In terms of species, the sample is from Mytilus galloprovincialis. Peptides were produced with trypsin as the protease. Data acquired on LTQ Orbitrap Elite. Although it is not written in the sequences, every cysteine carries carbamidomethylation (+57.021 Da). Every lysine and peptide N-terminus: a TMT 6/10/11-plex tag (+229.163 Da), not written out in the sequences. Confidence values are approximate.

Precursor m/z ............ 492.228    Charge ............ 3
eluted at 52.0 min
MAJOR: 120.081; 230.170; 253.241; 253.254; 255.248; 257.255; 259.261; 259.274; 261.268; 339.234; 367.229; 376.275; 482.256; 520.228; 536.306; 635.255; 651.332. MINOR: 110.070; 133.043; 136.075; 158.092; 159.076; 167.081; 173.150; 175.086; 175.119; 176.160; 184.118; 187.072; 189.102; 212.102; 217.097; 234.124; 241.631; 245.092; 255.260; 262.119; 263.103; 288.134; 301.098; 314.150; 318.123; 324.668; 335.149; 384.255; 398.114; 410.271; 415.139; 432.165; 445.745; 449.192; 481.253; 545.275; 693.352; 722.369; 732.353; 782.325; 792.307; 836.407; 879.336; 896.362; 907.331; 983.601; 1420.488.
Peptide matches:
1) HDPNFDANCR (very strong, 99%)
Monoisotopic mass: 1473.6622 Da
Backbone bonds with an ion: 9 of 9
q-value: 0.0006
Protein match: Golgi apparatus protein 1 (MGAL_10B091160, A0A8B6HJY5)
Protein positions: 912-921
Precursor neutral mass: 1473.662 Da
Ions assigned:
- immonium H, 110.070
- immonium F, 120.081
- immonium C(cam), 133.043
- y1-NH3, 158.092
- internal DA-CO, 159.076
- y1, 175.119
- b1^2, 184.118
- internal DA, 187.072
- internal PN, 212.102
- tag ion, 230.170
- internal NF-CO, 234.124
- b2^2, 241.631
- internal NF, 262.119
- internal FD, 263.103
- y2-NH3, 318.123
- y2, 335.149
- a1, 339.234
- b1, 367.229
- y3-NH3, 432.165
- y3, 449.192
- b2, 482.256
- y4, 520.228
- y5, 635.255
- b4, 693.352
- y6, 782.325
- y7-NH3, 879.336
- y7, 896.362